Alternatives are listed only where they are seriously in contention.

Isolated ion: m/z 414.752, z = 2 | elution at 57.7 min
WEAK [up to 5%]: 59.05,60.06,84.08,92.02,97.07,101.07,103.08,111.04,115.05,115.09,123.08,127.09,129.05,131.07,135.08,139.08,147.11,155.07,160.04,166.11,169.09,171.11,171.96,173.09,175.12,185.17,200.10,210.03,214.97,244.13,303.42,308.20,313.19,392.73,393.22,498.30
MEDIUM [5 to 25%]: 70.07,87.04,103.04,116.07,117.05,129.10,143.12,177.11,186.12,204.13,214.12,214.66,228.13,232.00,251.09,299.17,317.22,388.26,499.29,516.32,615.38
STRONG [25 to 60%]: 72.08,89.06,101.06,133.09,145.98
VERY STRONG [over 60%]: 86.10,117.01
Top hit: (+43.01)-GIVQAIGK [fairly high]
Formula: C36H65N11O11 | Calculated monoisotopic mass: 827.4865 Da | Backbone bonds with an ion: 6 of 7 | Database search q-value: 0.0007 | From protein: Co-chaperonin GroES (groS, A0A0S4KUC6)
Assigned peaks: Imm-V at 72.08, Imm-K-NH3 at 84.08, Imm-L/I at 86.10, Imm-Q at 101.07, y1-H2O at 129.10, y1 at 147.11, a2 at 186.12, y2 at 204.13, b2 at 214.12, VQA internal at 299.17, y6 2+ at 308.20, b3 at 313.19, y3 at 317.22, y4 at 388.26, y5-NH3 at 499.29, y5 at 516.32, y6 at 615.38

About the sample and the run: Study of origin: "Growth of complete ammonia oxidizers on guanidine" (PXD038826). Species: Candidatus Nitrospira inopinata. Peptides were produced with trypsin as the protease. Fragment spectra were generated by HCD and measured on Q Exactive HF.